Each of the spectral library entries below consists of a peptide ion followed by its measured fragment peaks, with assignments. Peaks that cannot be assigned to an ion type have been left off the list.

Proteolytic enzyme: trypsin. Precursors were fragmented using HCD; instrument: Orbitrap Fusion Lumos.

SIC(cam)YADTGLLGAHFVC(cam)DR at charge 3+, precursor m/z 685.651
173.128; 100 "a_2" / 175.119; 16 "y_1" / 201.123; 16 "b_2" / 296.106; 42 "int C(cam)Y-CO" / 324.101; 16 "int C(cam)Y" / 361.154; 25 "b_3" / 395.139; 10 "int C(cam)YA" / 450.176; 13 "y_3"
537.762; 13 "y_9^2" / 549.246; 14 "y_4" / 622.816; 12 "y_11^2" / 673.339; 30 "y_12^2" / 696.315; 15 "y_5" / 730.852; 27 "y_13^2" / 766.371; 57 "y_14^2" / 833.373; 24 "y_6"
847.901; 42 "y_15^2" / 904.411; 10 "y_7" / 927.917; 31 "y_16^2" / 961.431; 61 "y_8" / 1074.516; 31 "y_9" / 1187.602; 8 "y_10" / 1244.621; 14 "y_11" / 1345.669; 7 "y_12"
1531.733; 10 "y_14"
Conf.: 99%